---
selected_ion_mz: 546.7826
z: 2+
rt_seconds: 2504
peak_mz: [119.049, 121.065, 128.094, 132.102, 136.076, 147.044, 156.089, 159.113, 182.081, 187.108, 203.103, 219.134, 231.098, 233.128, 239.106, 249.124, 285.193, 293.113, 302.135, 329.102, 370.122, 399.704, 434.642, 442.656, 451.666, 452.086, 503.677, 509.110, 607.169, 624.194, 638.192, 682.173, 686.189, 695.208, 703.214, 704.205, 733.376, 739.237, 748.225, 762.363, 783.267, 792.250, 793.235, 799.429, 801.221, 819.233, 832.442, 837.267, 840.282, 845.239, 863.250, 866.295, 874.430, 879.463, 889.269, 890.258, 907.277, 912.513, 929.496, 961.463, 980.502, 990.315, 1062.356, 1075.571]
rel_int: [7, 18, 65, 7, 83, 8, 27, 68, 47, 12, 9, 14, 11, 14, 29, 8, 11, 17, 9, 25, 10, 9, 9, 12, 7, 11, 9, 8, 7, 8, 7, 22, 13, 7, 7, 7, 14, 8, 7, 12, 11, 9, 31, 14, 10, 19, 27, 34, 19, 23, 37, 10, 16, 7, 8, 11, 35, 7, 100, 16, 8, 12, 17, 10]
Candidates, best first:
1. YPVKEQESI 0.99
Mods: none; Precursor error: +0.7 ppm; Intensity explained: 25%; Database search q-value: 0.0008; From protein: Solute carrier family 35 member F5 (SLC35F5, Q8WV83); Organism: Homo sapiens; Precursor neutral mass: 1091.551 Da
Fragment ions:
m/z 929.496: y8
m/z 136.076: imm. Y
m/z 832.442: y7
m/z 874.430: b7
m/z 961.463: b8
m/z 733.376: y6
m/z 219.134: y2
m/z 233.128: a2
m/z 132.102: y1
Probable co-eluting peptide: LTEQQKALY, 2+, precursor 547.30. Ions: y1 182.081, b7 799.429, y7 879.463, b8 912.513, y8 980.502

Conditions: The sample comes from Homo sapiens. Keep in mind that nobody digested this sample with a protease before measuring it. The experiment used Orbitrap Ascend as its mass spectrometer.